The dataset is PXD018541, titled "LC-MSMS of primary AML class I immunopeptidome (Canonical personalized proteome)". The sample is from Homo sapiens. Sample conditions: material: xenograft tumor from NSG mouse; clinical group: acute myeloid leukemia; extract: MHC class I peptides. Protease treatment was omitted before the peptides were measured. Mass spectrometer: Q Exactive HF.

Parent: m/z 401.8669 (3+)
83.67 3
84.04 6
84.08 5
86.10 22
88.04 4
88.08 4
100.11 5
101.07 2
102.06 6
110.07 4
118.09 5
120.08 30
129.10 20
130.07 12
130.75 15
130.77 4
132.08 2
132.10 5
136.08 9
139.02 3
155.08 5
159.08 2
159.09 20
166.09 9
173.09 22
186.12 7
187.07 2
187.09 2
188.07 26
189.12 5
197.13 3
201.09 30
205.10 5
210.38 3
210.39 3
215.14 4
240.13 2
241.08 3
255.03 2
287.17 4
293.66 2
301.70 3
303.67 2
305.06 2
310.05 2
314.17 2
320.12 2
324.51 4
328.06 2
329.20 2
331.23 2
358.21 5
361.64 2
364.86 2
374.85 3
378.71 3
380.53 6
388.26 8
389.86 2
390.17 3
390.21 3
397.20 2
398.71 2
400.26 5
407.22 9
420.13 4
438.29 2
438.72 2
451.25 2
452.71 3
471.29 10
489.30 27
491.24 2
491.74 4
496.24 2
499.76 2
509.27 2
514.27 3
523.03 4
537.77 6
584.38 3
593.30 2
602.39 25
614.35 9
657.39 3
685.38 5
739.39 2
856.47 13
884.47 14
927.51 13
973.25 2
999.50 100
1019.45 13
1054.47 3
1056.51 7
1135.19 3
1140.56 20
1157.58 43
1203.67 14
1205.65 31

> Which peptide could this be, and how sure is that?
GESRRVAQDW [99%]

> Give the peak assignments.
205.10 [y1], 320.12 [y2], 509.27 [y8++], 187.07 [b2], 293.66 [b5++], 685.38 [b6], 378.71 [b7++], 884.47 [b8], 999.50 [b9], 187.09 [y1-H2O], 739.39 [b7-NH3], 491.24 [b9-H2O++], 491.74 [b9-NH3++], 159.08 [a2], 856.47 [a8], 84.04 [imm. E-H2O], 88.04 [imm. D], 101.07 [imm. Q], 102.06 [imm. E], 159.09 [imm. W]

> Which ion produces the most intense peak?
m/z 999.50 is assigned as b9, that is, the first 9 residues (GESRRVAQD), charge 1+.

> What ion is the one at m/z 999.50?
m/z 999.50 represents b9, namely the first 9 residues (GESRRVAQD), charge 1+.

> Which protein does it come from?
MICOS complex subunit MIC60 (IMMT, Q16891), residues 715 to 724.

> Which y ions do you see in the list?
y1, y2 and y8.